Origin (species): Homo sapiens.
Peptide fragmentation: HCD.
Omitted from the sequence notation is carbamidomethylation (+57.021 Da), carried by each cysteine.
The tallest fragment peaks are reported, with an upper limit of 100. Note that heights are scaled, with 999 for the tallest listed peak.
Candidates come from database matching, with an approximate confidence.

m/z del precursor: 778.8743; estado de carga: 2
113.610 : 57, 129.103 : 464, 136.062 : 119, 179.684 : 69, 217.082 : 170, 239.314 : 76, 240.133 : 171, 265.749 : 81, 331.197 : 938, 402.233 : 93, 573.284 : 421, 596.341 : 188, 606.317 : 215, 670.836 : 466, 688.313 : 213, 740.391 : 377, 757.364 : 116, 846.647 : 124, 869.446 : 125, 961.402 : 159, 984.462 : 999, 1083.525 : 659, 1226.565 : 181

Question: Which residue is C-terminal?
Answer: K, that is, lysine.

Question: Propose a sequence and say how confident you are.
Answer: TDEKVDESGPPAPSK
Confidence: almost certain, 99%

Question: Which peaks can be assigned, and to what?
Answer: 129.10: y1-H2O; 217.08: b2; 331.20: y3; 402.23: y4; 573.28: b5; 596.34: y6; 606.32: y12^2; 670.84: y13^2; 688.31: b6; 740.39: y8; 869.45: y9; 961.40: b9; 984.46: y10; 1083.53: y11; 1226.57: b12